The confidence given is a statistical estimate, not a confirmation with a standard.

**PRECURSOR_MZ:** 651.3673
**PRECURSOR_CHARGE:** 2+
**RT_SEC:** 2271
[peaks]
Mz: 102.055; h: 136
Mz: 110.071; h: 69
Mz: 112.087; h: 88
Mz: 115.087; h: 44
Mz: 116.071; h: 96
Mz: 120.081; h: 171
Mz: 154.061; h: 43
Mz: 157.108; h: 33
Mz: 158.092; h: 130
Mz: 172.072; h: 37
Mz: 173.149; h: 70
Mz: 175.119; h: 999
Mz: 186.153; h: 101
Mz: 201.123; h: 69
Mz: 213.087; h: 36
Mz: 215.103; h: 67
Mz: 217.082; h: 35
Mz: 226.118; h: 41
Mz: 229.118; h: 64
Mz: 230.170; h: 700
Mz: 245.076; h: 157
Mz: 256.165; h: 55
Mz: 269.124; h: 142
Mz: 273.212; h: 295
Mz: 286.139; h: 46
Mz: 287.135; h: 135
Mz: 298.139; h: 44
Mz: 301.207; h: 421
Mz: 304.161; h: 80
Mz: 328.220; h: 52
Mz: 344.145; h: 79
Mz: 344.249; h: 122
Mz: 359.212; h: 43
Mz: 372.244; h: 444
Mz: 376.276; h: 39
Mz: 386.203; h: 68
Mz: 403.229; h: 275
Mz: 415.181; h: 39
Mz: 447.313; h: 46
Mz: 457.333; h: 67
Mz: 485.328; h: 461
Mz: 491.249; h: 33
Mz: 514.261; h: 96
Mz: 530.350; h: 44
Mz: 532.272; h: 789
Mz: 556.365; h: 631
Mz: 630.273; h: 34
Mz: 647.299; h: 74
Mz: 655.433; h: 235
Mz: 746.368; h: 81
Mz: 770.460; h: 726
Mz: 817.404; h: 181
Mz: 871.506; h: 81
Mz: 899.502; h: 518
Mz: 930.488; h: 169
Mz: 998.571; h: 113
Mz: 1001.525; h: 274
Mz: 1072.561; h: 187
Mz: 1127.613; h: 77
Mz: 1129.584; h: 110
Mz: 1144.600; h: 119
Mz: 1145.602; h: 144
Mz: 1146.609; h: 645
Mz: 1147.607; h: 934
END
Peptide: (tmt)-AALAVDEVER
Posterior probability: 99%
Chemical formula: C53[13C]4H97N14[15N]O19 | Monoisotopic mass: 1300.7190 Da | Precursor error: +0.8 ppm | Precursor neutral mass: 1300.720 Da
Peak annotations: 102.055: E immonium; 112.087: R-NH3 immonium; 157.108: y1-H2O; 158.092: y1-NH3; 175.119: y1; 201.123: internal EV-CO; 215.103: internal VD; 217.082: internal DE-CO; 229.118: internal EV; 230.170: cleaved tag; 245.076: internal DE; 256.165: internal ALA; 273.212: a1; 286.139: internal AVD; 287.135: y2-NH3; 301.207: b1; 304.161: y2; 344.145: internal VDE; 344.249: a2; 372.244: b2; 386.203: y3-NH3; 403.229: y3; 415.181: internal AVDE; 457.333: a3; 485.328: b3; 514.261: y4-H2O; 532.272: y4; 556.365: b4; 630.273: y5-NH3; 647.299: y5; 655.433: b5; 746.368: y6; 770.460: b6; 817.404: y7; 871.506: a7; 899.502: b7; 930.488: y8; 998.571: b8; 1001.525: y9; 1127.613: b9

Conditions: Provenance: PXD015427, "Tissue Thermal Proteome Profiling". The sample was taken from Rattus norvegicus. Heated tissue or blood lysates processed with modified SP3, trypsin digestion, TMT10 labelling; shotgun LC-MS/MS on Q Exactive and Orbitrap Fusion Lumos. The digest was prepared with trypsin. The method of fragmentation was HCD.